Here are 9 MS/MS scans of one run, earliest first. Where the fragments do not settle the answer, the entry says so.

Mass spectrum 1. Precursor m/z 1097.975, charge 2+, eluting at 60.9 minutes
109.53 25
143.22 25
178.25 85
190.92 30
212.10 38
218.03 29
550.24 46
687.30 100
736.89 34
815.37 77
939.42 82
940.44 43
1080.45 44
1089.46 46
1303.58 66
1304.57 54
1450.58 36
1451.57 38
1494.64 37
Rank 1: SETPNSEFSSNSLQHC[+71.0371]NSR (prob. 90%)
Measured neutral mass: 2193.935 Da
Assigned peaks: int. PN = 212.10 | y_4 = 550.24 | y_5 = 687.30 | y_6 = 815.37 | y_16²⁺ = 939.42 | precursor-NH3²⁺ = 1089.46 | y_11 = 1303.58

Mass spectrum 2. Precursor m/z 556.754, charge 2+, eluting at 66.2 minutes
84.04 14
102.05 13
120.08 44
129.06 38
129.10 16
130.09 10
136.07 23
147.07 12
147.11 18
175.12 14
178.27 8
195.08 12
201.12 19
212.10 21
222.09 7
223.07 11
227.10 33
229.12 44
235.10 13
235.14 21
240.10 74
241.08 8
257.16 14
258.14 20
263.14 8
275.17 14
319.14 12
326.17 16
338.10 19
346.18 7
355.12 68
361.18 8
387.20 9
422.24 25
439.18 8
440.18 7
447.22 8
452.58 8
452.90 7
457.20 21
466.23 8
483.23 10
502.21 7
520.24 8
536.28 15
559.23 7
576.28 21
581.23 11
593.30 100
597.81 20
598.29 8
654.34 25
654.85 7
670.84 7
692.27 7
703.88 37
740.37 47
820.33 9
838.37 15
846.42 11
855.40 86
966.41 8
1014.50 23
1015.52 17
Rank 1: EQDFGNFQK (prob. 99%)
Matched intensity: 52%; Cleavages seen: 7 of 8; Measured neutral mass: 1111.493 Da; Order not fixed by the main ion series: E1-Q2
Assigned peaks: Imm-E-H2O = 84.04 | a_1 = 102.05 | Imm-F = 120.08 | y_1-H2O = 129.10 | y_1-NH3 = 130.09 | y_1 = 147.11 | b_2-H2O = 240.10 | b_2-NH3 = 241.08 | y_2-H2O = 257.16 | y_2-NH3 = 258.14 | y_2 = 275.17 | int. FGN = 319.14 | b_3-H2O = 355.12 | y_3 = 422.24 | y_8-H2O²⁺ = 483.23 | y_4 = 536.28 | y_5-NH3 = 576.28 | y_5 = 593.30 | y_6 = 740.37 | b_7-H2O = 820.33 | y_7-NH3 = 838.37 | y_7 = 855.40 | b_8 = 966.41

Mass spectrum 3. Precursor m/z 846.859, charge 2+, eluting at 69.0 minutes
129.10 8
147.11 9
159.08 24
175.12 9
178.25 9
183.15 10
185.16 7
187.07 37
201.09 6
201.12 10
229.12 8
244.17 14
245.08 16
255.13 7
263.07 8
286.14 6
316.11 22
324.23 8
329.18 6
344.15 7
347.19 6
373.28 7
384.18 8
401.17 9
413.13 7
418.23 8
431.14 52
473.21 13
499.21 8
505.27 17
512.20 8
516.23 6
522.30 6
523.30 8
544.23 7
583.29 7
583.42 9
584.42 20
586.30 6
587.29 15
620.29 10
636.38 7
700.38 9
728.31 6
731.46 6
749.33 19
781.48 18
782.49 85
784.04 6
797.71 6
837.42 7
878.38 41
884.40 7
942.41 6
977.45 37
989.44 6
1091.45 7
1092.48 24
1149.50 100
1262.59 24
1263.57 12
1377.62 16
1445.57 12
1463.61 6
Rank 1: DAEDLGDVEEDSAEAK (prob. 99%)
Matched intensity: 58%; Cleavages seen: 13 of 15; Measured neutral mass: 1691.703 Da; Order not fixed by the main ion series: D1-A2, E14-A15
Assigned peaks: y_1-H2O = 129.10 | y_1 = 147.11 | a_2 = 159.08 | b_2 = 187.07 | int. AE = 201.09 | y_2-NH3 = 201.12 | int. DL = 229.12 | int. ED = 245.08 | int. DLG = 286.14 | b_3 = 316.11 | y_3-H2O = 329.18 | int. DVE = 344.15 | y_3 = 347.19 | int. DLGD = 401.17 | b_4-H2O = 413.13 | y_4 = 418.23 | b_4 = 431.14 | y_5 = 505.27 | a_5 = 516.23 | b_5 = 544.23 | y_6 = 620.29 | y_7 = 749.33 | y_8 = 878.38 | y_9 = 977.45 | y_10 = 1092.48 | y_11 = 1149.50 | y_12 = 1262.59 | y_13 = 1377.62

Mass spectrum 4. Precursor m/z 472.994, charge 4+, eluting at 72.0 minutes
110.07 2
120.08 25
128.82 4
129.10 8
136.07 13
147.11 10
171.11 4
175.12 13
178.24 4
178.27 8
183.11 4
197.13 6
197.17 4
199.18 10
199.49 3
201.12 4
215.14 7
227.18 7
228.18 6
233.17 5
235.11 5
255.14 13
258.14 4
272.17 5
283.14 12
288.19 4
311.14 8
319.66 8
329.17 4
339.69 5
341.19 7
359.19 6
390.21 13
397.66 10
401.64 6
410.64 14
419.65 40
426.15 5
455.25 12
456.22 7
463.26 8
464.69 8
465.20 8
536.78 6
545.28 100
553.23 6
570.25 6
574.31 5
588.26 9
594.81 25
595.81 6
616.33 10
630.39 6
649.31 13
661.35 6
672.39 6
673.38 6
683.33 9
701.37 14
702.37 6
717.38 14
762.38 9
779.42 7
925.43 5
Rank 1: EKDTNIVFYTSPYRR (prob. 99%)
Matched intensity: 42%; Cleavages seen: 7 of 14; Measured neutral mass: 1887.947 Da; Order not fixed by the main ion series: E1-K2, D3-N5, F8-Y9, S11-R14
Assigned peaks: Imm-F = 120.08 | Imm-Y = 136.07 | y_1 = 175.12 | b_2 = 258.14 | int. FY-CO = 283.14 | int. FY = 311.14 | y_5²⁺ = 339.69 | y_6²⁺ = 390.21 | y_8²⁺ = 545.28 | b_5-H2O = 570.25 | y_4-NH3 = 574.31 | b_5 = 588.26 | y_9²⁺ = 594.81 | y_5-NH3 = 661.35 | b_6-H2O = 683.33 | y_6-NH3 = 762.38 | y_6 = 779.42

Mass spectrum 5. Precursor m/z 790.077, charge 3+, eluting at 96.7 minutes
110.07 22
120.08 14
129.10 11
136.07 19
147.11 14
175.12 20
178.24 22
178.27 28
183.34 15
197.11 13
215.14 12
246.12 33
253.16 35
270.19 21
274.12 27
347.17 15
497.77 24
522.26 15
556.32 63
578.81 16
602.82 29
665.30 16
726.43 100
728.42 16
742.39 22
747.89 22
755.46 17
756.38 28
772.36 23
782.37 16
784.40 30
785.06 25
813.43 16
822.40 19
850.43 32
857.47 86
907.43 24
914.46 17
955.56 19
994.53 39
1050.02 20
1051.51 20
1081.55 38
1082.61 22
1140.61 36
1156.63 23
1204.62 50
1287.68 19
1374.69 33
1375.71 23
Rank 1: IRPFLAGWTNMSHMGLPQGVR (prob. 99%)
Matched intensity: 52%; Cleavages seen: 10 of 20; Measured neutral mass: 2367.209 Da; Order not fixed by the main ion series: I1-R2, P3-G7, W8-N10, P17-V20
Assigned peaks: Imm-H = 110.07 | Imm-F = 120.08 | y_1 = 175.12 | b_2-NH3 = 253.16 | b_2 = 270.19 | y_9²⁺ = 497.77 | y_5 = 556.32 | b_10²⁺ = 578.81 | y_7 = 726.43 | b_7 = 755.46 | b_13²⁺ = 756.38 | precursor-NH3³⁺ = 784.40 | b_15²⁺ = 850.43 | y_8 = 857.47 | y_9 = 994.53 | y_19²⁺ = 1050.02 | y_10 = 1081.55 | b_10 = 1156.63 | b_11 = 1287.68 | b_12 = 1374.69

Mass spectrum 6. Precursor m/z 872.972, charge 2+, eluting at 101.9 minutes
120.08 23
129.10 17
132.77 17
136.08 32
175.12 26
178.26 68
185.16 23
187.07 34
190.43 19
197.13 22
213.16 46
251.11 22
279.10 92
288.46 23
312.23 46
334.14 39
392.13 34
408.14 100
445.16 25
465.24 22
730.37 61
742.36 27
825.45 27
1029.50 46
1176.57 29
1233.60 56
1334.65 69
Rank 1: VIVVTGFAEVGPWGSAR (prob. 99%)
Matched intensity: 41%; Cleavages seen: 8 of 16; Measured neutral mass: 1743.929 Da; Order not fixed by the main ion series: V1-I2, A8-V10, G11-A16
Assigned peaks: Imm-F = 120.08 | y_1 = 175.12 | a_2 = 185.16 | b_2 = 213.16 | b_3 = 312.23 | y_7 = 730.37 | y_10 = 1029.50 | y_11 = 1176.57 | y_12 = 1233.60 | y_13 = 1334.65

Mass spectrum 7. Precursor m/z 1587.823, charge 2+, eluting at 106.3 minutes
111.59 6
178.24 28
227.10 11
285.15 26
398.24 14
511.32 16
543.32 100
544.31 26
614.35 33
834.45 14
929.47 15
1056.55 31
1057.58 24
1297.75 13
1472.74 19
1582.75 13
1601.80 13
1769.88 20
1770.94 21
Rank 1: GVQLLSSYVTDELGIQC[+71.0371]GALSGANLAPEVAK (prob. 60%) / another sequence or form (prob. 40%)
Measured neutral mass: 3173.631 Da
Assigned peaks: int. PE = 227.10 | b_3 = 285.15 | b_4 = 398.24 | b_5 = 511.32 | y_5 = 543.32 | y_6 = 614.35 | y_11 = 1056.55

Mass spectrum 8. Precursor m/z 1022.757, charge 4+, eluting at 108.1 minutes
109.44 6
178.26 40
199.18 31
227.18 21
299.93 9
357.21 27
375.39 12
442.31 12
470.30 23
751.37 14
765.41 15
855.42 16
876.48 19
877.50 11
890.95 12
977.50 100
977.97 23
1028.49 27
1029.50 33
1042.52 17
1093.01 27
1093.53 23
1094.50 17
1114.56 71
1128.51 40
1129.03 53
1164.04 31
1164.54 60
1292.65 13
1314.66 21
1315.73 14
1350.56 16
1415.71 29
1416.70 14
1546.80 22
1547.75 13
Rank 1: IISGVYSGVTTVELDNLAAETC[+71.0371]AYMTTVHPDYATLAAR (prob. 90%)
Measured neutral mass: 4086.999 Da
Assigned peaks: a_2 = 199.18 | b_2 = 227.18 | int. ISGV = 357.21 | b_5 = 470.30 | y_7 = 765.41 | y_15²⁺ = 855.42 | b_9 = 876.48 | y_16²⁺ = 890.95 | y_9 = 977.50 | y_17²⁺ = 977.97 | y_18²⁺ = 1028.49 | y_19²⁺ = 1093.01 | y_10 = 1114.56 | y_20²⁺ = 1128.51 | y_21²⁺ = 1164.04 | y_21²⁺ M+1 = 1164.54 | y_12 = 1314.66 | y_13 = 1415.71 | y_14 = 1546.80 | b_29-NH3²⁺ = 1547.75

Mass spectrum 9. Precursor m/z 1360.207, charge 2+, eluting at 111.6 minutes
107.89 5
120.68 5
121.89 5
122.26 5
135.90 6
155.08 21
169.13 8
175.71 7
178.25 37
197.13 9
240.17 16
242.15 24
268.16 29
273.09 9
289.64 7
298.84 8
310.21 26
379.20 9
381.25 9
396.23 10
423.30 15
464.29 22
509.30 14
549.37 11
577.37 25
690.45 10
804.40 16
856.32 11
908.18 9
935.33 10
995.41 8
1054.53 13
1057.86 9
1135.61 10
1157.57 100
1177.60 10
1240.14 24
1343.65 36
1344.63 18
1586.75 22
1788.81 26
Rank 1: LQPGLPVIISDGWWPQQWADWVK (prob. 90%)
Matched intensity: 55%; Cleavages seen: 8 of 22; Measured neutral mass: 2718.399 Da; Order not fixed by the main ion series: L1-Q2, P3-G4, P6-I9, S10-D11, G12-W13, P15-Q17, W18-K23
Assigned peaks: b_2 = 242.15 | int. PGL = 268.16 | int. LPV = 310.21 | b_4-NH3 = 379.20 | b_4 = 396.23 | int. LPVI = 423.30 | int. PGLPV = 464.29 | b_5 = 509.30 | int. PGLPVI = 577.37 | y_6 = 804.40 | y_9 = 1157.57 | y_10 = 1343.65 | y_12 = 1586.75 | y_14 = 1788.81

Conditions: Enzyme: trypsin. Fragmentation was carried out by HCD.